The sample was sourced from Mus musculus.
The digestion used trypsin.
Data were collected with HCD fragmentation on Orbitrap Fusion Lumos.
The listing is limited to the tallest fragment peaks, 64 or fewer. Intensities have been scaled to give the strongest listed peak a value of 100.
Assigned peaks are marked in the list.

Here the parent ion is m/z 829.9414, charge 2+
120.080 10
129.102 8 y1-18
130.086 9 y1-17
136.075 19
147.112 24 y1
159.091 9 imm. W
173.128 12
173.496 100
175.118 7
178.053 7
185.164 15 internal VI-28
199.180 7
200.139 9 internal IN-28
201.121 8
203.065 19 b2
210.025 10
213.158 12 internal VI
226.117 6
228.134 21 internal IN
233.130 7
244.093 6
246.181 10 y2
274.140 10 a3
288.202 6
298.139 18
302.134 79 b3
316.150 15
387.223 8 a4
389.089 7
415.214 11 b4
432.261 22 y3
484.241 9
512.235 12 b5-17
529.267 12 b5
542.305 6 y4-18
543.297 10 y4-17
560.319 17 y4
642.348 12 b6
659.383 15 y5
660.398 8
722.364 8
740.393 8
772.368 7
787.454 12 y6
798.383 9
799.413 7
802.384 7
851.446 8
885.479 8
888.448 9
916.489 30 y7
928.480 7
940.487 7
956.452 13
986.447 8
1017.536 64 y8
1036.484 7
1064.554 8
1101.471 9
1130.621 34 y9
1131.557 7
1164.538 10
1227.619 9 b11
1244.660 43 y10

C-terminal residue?
Lysine [K].

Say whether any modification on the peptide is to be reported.
No, none to report.

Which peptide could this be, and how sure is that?
SDVINLTEQVQWVK, 0.99

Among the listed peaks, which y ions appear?
y1, y2, y3, y4, y5, y6, y7, y8, y9 and y10.